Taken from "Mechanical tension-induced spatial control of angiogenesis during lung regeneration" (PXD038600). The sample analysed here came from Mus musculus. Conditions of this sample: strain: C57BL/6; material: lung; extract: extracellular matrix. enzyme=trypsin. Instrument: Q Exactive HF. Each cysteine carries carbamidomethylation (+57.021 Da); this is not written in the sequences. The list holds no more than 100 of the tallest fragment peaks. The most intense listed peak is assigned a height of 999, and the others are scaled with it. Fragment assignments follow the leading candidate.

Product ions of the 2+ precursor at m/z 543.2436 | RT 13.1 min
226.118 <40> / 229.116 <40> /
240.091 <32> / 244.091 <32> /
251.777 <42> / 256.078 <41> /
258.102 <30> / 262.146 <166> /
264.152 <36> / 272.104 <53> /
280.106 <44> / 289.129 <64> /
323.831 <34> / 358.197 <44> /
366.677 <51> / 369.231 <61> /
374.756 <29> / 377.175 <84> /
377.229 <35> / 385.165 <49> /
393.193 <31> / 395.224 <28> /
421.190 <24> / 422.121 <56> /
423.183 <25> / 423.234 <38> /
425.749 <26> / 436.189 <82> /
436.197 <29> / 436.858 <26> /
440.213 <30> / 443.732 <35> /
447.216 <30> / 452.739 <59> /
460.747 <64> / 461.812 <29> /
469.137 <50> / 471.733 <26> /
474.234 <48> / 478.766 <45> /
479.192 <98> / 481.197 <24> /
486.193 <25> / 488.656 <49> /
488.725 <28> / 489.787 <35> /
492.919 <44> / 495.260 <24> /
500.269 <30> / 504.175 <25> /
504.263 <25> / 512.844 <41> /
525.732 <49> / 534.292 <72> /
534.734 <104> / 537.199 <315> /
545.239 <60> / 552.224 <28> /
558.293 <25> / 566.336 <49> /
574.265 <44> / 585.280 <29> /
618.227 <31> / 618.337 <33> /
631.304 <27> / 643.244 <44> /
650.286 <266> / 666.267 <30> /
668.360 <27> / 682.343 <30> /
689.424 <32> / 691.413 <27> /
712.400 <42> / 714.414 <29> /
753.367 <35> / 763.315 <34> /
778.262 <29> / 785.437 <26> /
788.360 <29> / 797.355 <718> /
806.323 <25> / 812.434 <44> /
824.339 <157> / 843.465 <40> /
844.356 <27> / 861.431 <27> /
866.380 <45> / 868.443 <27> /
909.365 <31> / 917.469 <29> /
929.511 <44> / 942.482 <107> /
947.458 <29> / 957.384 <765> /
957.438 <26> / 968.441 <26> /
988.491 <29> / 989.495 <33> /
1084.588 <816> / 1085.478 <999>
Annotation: 262.146 (y(2) +SR), 377.175 (y(3) +D), 537.199 (y(4) +C), 650.286 (y(5) +I), 797.355 (y(6) +F), 957.384 (y(7) +C), 479.192 (y(7)^2+), 289.129 (b(2) +KC), 436.197 (b(3) +F), 824.339 (b(6) +ICD), 272.104 (b(2)-NH3), 806.323 (b(6)-H2O), 534.734 (p-NH3^2+), 1085.478 (p), 421.190 (internal CFI)
Sequences that fit:
1. KCFICDSR | 0.50
2. KCFLCDSR | 0.50
I/L variants: identical fragment masses.
Neutral mass: 1084.473 Da